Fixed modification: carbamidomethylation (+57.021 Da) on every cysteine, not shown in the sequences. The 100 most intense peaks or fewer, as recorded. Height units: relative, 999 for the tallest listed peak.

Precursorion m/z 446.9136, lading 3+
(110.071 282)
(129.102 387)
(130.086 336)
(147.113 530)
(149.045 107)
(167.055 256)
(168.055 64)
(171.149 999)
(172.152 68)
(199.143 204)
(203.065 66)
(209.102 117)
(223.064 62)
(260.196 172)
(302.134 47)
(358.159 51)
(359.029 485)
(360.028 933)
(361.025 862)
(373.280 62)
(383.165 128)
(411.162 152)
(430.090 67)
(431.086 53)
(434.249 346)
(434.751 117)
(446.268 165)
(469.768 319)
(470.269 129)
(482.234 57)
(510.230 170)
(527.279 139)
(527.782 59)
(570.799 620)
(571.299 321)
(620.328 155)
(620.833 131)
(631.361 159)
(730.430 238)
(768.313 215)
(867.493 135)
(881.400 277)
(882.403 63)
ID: VVSDAHVEELLK
Posterior probability: 0.99
Mods: none
Bond coverage: 10 of 11
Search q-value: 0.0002
Order taken from the database: none
Fragment ions: 147.11 y1 | 260.20 y2 | 373.28 y3 | 631.36 y5 | 730.43 y6 | 867.49 y7 | 434.25 y7²⁺ | 469.77 y8²⁺ | 527.28 y9²⁺ | 570.80 y10²⁺ | 620.33 y11²⁺ | 199.14 b2 | 129.10 y1-H2O | 130.09 y1-NH3 | 171.15 a2 | 203.07 internal-SD | 209.10 internal-AH | 302.13 internal-VSD | 358.16 internal-VEE | 411.16 internal-SDAH | 110.07 H immonium | 172.15 a2 iso1 | 434.75 y7²⁺ iso1 | 470.27 y8²⁺ iso1 | 527.78 y9²⁺ iso1 | 571.30 y10²⁺ iso1 | 620.83 y11²⁺ iso1

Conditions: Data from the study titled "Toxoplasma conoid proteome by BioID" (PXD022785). Sample source (organism): Toxoplasma gondii RH. Sample conditions: strain: RH Δku80 TATi; material: tachyzoites; treatment: biotin; dose: 150 µM; time: 24 h; medium: ED1 medium in human foreskin fibroblasts; extract: streptavidin pulldown. The proteins underwent trypsin digestion. Mass spectrometer used: Q Exactive.